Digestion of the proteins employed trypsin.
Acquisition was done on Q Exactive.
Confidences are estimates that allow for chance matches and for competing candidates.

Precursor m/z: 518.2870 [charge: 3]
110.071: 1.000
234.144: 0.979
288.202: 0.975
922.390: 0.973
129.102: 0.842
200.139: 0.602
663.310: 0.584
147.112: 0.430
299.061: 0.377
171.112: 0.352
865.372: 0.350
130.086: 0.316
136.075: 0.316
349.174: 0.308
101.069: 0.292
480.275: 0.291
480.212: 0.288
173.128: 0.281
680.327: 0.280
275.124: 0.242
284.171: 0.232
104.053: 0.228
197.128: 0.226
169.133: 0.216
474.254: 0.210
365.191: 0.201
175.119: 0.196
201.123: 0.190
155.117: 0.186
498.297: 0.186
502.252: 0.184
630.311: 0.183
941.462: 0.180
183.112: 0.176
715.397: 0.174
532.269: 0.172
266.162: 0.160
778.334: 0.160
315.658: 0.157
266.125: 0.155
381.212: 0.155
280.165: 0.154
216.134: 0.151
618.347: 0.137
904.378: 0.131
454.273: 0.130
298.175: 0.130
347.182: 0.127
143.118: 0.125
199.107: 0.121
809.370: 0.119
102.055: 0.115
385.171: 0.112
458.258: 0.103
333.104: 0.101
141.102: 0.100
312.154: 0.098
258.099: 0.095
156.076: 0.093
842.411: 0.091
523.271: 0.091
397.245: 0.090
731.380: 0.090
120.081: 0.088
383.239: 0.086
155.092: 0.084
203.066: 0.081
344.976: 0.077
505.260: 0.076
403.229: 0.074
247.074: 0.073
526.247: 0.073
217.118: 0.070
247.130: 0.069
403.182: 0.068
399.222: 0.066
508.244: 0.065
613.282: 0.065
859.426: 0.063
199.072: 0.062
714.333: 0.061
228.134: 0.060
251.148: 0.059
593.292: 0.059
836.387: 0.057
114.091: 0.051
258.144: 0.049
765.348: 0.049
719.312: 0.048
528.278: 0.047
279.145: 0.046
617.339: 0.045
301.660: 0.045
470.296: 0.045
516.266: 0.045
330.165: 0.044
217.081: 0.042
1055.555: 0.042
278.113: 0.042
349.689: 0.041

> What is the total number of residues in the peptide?
Its length is 14 residues.

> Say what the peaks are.
ion	m/z
y_1 +K	147.112
y_2 +H	284.171
y_3 +V	383.239
y_4 +A	454.273
y_5 +Y	617.339
y_6 +N	731.380
y_9 +PVQ	1055.555
b_2 +TP	199.107
b_3 +V	298.175
b_4 +T	399.222
y_1-18	129.102
y_1-17	130.086
y_2-18	266.162
y_7-17	842.411
b_3-18	280.165
b_4-18	381.212
b_5-18	480.275
a_2	171.112
int(PVTV)	397.245
Imm-Q	101.069
Imm-H	110.071
Imm-Y	136.075

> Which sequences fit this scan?
TPVTVPVQNYAVHK
Certainty: 99%
Probable co-eluting peptide: NIHHQLESLMDSK (3+), giving b_2 228.134, y_2 234.144, y_3 349.174, b_3 365.191, y_4 480.212, b_4 502.252, y_5 593.292, b_5 630.311, y_6 680.327, y_7 809.370